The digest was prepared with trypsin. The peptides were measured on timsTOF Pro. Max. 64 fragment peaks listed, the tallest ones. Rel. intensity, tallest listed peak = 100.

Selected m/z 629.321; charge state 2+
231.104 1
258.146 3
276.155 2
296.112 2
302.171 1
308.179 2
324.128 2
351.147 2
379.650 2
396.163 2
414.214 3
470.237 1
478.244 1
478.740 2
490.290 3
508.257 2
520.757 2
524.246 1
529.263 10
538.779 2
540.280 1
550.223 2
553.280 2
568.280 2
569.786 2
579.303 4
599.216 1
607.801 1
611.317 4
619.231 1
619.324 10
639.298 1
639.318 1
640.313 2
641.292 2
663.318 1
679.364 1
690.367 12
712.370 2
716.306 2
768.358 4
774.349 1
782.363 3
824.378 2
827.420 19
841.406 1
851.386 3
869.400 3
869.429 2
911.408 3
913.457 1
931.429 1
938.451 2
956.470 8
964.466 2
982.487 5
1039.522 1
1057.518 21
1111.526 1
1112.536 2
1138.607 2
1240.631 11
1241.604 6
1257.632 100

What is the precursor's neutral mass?
Using (m/z − 1.00728) × 2, the mass is 1256.627 Da.

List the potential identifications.
  TVTEHAETLEK: confident, 99%

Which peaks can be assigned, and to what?
p at 1257.63, y9 at 1057.52, y7 at 827.42, y6 at 690.37, y9 2+ at 529.26, y5 at 619.32, y8 at 956.47, b9 at 982.49, b7 at 768.36, a6 at 611.32, y7 2+ at 414.21, b8-H2O at 851.39, b8 at 869.40, y2-H2O at 258.15, y4 at 490.29, y9-NH3 2+ at 520.76, b5 at 568.28, y8-H2O at 938.45, y2 at 276.16, y10-H2O 2+ at 569.79, y8 2+ at 478.74, b9-H2O at 964.47, b3 at 302.17, a8 at 841.41, a5 at 540.28, b6 at 639.32, y9-H2O at 1039.52, b10 at 1111.53